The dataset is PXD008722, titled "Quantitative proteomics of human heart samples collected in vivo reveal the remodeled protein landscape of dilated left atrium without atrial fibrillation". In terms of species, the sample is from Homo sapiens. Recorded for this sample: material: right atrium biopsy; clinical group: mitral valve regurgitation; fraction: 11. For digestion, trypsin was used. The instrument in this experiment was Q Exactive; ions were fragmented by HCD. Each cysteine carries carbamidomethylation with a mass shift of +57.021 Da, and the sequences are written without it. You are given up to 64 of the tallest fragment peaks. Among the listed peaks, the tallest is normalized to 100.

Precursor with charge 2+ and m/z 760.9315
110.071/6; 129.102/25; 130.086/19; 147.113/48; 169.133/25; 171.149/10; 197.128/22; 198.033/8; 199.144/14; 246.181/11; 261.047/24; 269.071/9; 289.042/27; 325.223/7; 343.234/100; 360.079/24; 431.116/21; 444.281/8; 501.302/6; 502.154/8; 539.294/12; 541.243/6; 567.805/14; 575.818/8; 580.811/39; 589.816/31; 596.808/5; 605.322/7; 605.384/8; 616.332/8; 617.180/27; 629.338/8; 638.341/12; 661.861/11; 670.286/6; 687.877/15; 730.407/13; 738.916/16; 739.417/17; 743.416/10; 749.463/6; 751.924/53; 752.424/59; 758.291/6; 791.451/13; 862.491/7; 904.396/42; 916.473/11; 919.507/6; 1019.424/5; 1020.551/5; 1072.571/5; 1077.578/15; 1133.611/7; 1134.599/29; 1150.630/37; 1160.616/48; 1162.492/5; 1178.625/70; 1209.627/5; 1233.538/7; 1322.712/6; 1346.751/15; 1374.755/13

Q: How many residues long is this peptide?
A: 15 residues in total.

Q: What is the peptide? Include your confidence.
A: VVLHRGEAGTGTPVK
Probability: 99%

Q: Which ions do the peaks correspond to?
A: 343.23 y(3)+, 1178.63 b(12)+, 752.42 prec-H2O++ 13C, 751.92 prec-H2O++, 147.11 y(1)+, 1160.62 b(12)-H2O+, 580.81 b(12)-H2O++, 1150.63 a(12)+, 589.82 b(12)++, 169.13 int(PV-CO), 129.10 y(1)-H2O+, 197.13 int(PV), 130.09 y(1)-NH3+, 1346.75 a(14)+, 687.88 b(14)++, 1077.58 b(11)+, 199.14 b(2)+, 1374.76 b(14)+, 791.45 b(7)+, 730.41 y(8)+, 539.29 b(11)++, 638.34 b(13)++, 661.86 y(13)++, 916.47 y(10)+, 246.18 y(2)+, 171.15 a(2)+, 629.34 b(13)-H2O++, 605.38 b(5)+, 444.28 y(4)+, 605.32 y(12)++, 325.22 y(3)-H2O+, 862.49 b(8)+, 919.51 b(9)+, 1322.71 y(13)+, 110.07 imm. H, 501.30 y(5)+, 1209.63 y(12)+, 596.81 y(12)-NH3++, 1072.57 y(11)+, 1020.55 b(10)+

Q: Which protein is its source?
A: 5-oxoprolinase (OPLAH, O14841), residues 140 to 154.

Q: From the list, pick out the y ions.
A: y1, y2, y3, y4, y5, y8, y10, y11, y12 and y13.

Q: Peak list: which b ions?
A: b2, b5, b7, b8, b9, b10, b11, b12, b13 and b14.

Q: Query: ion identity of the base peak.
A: m/z 343.234 represents y(3)+, namely the last 3 residues (PVK), charge 1+.